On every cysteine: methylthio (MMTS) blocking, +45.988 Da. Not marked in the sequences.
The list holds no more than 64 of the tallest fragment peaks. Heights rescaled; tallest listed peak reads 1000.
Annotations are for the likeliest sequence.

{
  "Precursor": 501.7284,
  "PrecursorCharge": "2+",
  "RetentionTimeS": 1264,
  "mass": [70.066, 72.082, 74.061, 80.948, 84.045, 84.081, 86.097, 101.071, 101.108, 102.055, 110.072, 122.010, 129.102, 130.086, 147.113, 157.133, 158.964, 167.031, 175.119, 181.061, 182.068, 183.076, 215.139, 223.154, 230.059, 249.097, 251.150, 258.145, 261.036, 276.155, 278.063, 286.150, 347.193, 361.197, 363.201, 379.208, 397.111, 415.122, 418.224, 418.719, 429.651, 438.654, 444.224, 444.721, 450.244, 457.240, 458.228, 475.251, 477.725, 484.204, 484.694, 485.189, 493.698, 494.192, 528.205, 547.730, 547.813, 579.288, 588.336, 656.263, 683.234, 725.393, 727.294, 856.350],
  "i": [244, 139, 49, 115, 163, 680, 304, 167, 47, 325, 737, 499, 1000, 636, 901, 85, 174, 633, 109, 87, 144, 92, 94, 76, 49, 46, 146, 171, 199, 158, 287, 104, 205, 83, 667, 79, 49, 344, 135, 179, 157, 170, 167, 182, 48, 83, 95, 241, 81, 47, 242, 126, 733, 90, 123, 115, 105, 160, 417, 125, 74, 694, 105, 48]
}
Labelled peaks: 147.113 is y1 +K | 276.155 is y2 +E | 347.193 is y3 +A | 475.251 is y4 +Q | 588.336 is y5 +L | 725.393 is y6 +H | 363.201 is y6++ | 278.063 is b2 +CQ | 415.122 is b3 +H | 528.205 is b4 +L | 656.263 is b5 +Q | 856.350 is b7 +AE | 129.102 is y1-H2O | 130.086 is y1-NH3 | 258.145 is y2-H2O | 457.240 is y4-H2O | 458.228 is y4-NH3 | 418.224 is y7-H2O++ | 418.719 is y7-NH3++ | 261.036 is b2-NH3 | 397.111 is b3-H2O | 122.010 is a1 | 223.154 is internal HL-CO | 251.150 is internal HL | 379.208 is internal QHL | 450.244 is internal HLQA | 84.045 is immonium E-H2O | 84.081 is immonium K-NH3 | 86.097 is immonium L/I | 101.071 is immonium Q | 101.108 is immonium K | 102.055 is immonium E | 110.072 is immonium H
Leading candidate: CQHLQAEK
ID confidence: near certain
Modifications: only the fixed ones
Share of listed intensity explained: 68%
Backbone bonds with an ion: 6 of 7
Protein match: Myosin-9 (MYH9, P35579)
Location: 931-938
Taxon: Homo sapiens
Stretches of unproven order: C1-Q2

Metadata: The material is from Homo sapiens. Recorded for this sample: strain: HEK293T; material: cells (anti-FLAG immunoprecipitate); treatment: empty vector control; time: 48 h after transfection; extract: glycine eluate, trypsin digest. Proteins were proteolysed with trypsin. MS2 spectra: HCD, acquired on Q Exactive.